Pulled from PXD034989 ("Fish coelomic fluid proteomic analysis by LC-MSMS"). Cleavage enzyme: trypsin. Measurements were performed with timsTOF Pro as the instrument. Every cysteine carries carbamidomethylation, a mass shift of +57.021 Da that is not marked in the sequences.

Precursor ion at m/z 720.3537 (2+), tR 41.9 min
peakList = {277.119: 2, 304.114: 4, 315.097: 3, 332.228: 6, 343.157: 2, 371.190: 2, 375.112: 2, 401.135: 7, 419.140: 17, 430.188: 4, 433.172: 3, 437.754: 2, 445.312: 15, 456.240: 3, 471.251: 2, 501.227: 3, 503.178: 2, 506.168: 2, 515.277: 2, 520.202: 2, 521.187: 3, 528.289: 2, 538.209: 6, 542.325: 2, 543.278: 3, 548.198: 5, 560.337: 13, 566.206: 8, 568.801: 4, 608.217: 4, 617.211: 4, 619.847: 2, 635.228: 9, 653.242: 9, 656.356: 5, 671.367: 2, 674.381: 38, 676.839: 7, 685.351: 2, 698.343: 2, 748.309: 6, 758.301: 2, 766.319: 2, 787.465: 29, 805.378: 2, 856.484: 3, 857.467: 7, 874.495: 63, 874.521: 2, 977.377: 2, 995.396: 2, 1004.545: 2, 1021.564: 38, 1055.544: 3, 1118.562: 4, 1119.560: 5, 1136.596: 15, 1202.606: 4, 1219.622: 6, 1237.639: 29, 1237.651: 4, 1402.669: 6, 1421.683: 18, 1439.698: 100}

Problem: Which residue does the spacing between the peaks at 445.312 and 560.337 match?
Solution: The interval measures 115.025 and matches aspartate (D), residue mass 115.027.

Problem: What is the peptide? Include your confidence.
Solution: SDTDFSINDLKGK - 99%

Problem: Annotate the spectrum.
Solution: b3+ = 304.114; y3+ = 332.228; b4-H2O+ = 401.135; b4+ = 419.140; y8++ = 437.754; y4+ = 445.312; a5+ = 538.209; y5-H2O+ = 542.325; b5-H2O+ = 548.198; y5+ = 560.337; b5+ = 566.206; y10++ = 568.801; b6-H2O+ = 635.228; b6+ = 653.242; y6+ = 674.381; y12++ = 676.839; b7-H2O+ = 748.309; b7+ = 766.319; y7+ = 787.465; y8-H2O+ = 856.484; y8-NH3+ = 857.467; y8+ = 874.495; b9-H2O+ = 977.377; b9+ = 995.396; y9-NH3+ = 1004.545; y9+ = 1021.564; y10-H2O+ = 1118.562; y10-NH3+ = 1119.560; y10+ = 1136.596; y11-H2O+ = 1219.622; y11+ = 1237.639; parent+ = 1439.698

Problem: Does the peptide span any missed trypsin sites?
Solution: 1, C-terminal to K11.

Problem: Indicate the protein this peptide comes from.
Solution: Serotransferrin (A0A8C1Y1W7, Cyprinus carpio), residues 116 to 128 (other genes whose proteins hold it: 20).

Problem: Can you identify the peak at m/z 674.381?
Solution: The peak at m/z 674.381 comes from y6+, that is, the last 6 residues (NDLKGK), charge 1+.